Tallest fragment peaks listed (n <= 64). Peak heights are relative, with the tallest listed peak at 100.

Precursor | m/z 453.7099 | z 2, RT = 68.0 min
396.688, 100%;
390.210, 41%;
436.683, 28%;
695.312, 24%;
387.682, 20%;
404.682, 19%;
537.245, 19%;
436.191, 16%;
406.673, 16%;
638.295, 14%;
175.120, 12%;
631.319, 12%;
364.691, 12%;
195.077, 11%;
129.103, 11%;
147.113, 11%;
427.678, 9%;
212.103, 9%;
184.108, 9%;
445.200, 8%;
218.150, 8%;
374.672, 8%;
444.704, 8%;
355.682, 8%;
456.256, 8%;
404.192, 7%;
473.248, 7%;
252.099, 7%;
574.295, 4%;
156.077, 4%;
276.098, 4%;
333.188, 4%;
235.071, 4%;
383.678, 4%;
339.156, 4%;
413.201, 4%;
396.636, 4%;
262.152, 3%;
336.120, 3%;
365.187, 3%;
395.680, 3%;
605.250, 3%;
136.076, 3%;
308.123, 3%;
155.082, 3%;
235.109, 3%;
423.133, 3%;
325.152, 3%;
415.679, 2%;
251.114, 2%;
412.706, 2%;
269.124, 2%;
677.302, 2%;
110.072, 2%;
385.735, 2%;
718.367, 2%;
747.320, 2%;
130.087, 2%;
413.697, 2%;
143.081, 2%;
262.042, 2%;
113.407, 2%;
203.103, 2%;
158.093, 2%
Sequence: NPGTM[Oxidation]GASR - near certain
Molecular formula: C34H59N13O14S; Calculated monoisotopic mass: 905.4025 Da; Intensity explained: 60%; Bonds covered: 8 of 8; Measured neutral mass: 905.405 Da
Peak assignments: internal PG 155.082; y1-NH3 158.093; y1 175.120; a2 184.108; b2-NH3 195.077; b2 212.103; b3-H2O 251.114; b3-NH3 252.099; y2 262.152; b3 269.124; y3 333.188; y7-H2O²⁺ 339.156; y8-CH4SO²⁺ 364.691; y8-H2O²⁺ 387.682; y4 390.210; y8²⁺ 396.688; precursor-H2O²⁺ 444.704; precursor-NH3²⁺ 445.200; y5-CH4SO 473.248; y5 537.245; y6-CH4SO 574.295; y7-CH4SO 631.319; y6 638.295; y7-H2O 677.302; y7 695.312

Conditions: Species: Homo sapiens. Sample details: extract: multidrug inhibitor bead kinase enrichment; method: 2 m monolithic silica-C18 column, Q Exactive. MS/MS fragmentation: HCD.